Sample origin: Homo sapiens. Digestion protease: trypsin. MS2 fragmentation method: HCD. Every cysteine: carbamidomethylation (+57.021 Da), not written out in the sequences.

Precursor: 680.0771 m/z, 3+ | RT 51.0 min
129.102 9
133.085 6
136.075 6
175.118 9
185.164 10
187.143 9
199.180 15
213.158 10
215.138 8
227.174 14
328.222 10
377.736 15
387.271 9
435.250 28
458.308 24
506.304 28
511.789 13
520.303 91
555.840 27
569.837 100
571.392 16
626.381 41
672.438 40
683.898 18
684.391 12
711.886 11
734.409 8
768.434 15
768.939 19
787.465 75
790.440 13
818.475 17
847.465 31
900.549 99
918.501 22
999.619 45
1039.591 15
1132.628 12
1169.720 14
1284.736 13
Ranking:
1) RKKQNVDGLVLDTLAVIR, 0.99
Modifications: none
Molecular formula: C89H160N28O26
Matched intensity: 73%
Bond coverage: 10 of 17
Source protein: RING finger and SPRY domain-containing protein 1 (RSPRY1, Q96DX4)
Precursor neutral mass: 2037.209 Da
Fragment ions: y1 = 175.118, internal LV-28 = 185.164, internal TL-28 = 187.143, internal LV = 213.158, internal TL = 215.138, b6^2+ = 377.736, y3 = 387.271, b7^2+ = 435.250, y4 = 458.308, b9-17^2+ = 511.789, b9^2+ = 520.303, b10^2+ = 569.837, y5 = 571.392, b11^2+ = 626.381, y6 = 672.438, b12^2+ = 683.898, b13^2+ = 734.409, y7 = 787.465, y8 = 900.549, y9 = 999.619, b9 = 1039.591, y11 = 1169.720, y12 = 1284.736